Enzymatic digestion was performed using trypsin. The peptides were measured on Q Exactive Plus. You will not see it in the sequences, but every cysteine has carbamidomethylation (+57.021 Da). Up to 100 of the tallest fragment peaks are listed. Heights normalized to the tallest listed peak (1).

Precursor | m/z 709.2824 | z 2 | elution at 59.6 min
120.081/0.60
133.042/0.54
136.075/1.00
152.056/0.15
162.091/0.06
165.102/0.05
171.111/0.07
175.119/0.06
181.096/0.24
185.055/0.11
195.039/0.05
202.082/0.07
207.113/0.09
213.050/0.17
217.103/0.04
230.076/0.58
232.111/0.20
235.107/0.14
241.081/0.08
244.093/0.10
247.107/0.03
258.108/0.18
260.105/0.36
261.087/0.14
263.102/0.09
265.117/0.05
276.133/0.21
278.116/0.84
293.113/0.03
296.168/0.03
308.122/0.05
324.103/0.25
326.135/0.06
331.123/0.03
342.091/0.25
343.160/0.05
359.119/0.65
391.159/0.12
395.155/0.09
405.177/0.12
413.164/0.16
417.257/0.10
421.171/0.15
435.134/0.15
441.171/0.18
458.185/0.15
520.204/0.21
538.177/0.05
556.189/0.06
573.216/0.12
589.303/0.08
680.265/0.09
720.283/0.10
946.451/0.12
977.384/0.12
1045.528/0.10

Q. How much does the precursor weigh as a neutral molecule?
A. 1416.550 Da, from (m/z − 1.00728) × 2.

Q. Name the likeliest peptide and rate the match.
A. DNEVDFQEYCV (0.99)

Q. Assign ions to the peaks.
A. 278.12 y2 +CV, 230.08 b2 +DN, 359.12 b3 +E, 458.19 b4 +V, 573.22 b5 +D, 720.28 b6 +F, 977.38 b8 +QE, 260.11 y2-H2O, 680.27 y5-H2O, 213.05 b2-NH3, 342.09 b3-NH3, 556.19 b5-NH3, 202.08 a2, 331.12 a3, 235.11 internal-DF-CO, 244.09 internal-NE, 258.11 internal-QE, 263.10 internal-DF, 265.12 internal-EY-CO, 276.13 internal-FQ, 293.11 internal-EY, 324.10 internal-YC, 343.16 internal-NEV, 391.16 internal-DFQ, 405.18 internal-FQE, 421.17 internal-QEY, 520.20 internal-DFQE, 120.08 imm. F, 133.04 imm. C(cam), 136.08 imm. Y

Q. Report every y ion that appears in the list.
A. y2.